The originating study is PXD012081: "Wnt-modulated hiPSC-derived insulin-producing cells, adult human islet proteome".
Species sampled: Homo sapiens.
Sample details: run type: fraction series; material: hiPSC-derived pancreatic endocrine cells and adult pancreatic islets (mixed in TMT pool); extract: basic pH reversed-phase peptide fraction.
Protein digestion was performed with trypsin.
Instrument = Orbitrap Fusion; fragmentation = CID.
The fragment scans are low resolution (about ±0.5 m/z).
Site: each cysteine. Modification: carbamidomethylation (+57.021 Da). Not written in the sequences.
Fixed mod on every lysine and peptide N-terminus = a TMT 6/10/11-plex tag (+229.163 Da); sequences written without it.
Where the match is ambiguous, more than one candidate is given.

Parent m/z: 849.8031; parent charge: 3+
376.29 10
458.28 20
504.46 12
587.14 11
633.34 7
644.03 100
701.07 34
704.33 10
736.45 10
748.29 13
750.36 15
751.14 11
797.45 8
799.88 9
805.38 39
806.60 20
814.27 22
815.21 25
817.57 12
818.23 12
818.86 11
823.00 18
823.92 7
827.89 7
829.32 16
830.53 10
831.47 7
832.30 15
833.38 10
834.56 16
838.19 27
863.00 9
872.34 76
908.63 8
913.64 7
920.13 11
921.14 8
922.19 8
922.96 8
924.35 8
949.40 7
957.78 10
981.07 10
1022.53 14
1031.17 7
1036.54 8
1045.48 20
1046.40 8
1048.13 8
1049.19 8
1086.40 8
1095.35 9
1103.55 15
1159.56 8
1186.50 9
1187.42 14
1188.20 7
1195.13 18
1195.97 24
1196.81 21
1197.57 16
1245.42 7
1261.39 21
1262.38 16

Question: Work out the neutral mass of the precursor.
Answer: That works out to 2546.387 Da: (m/z − 1.00728) × 3.

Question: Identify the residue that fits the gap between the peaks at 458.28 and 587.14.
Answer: Spacing 128.86 -> glutamate (E), residue mass 129.04.

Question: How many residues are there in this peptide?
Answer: 16 residues.

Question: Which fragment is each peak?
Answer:
376.29	y_1
504.46	y_2
633.34	y_3
704.33	y_4
805.38	y_5
924.35	y_12^2
981.07	y_13^2
1045.48	y_14^2
1103.55	y_15^2
458.28	b_2
587.14	b_3
644.03	b_7^2
701.07	b_8^2
750.36	b_9^2
814.27	b_10^2
872.34	b_11^2
922.96	b_12^2
1022.53	b_14^2
1086.40	b_15^2
1036.54	y_14-18^2
863.00	b_11-18^2
913.64	b_12-18^2

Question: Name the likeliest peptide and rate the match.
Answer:
1. IDEIKNDNVQDTAEQK, probability 99%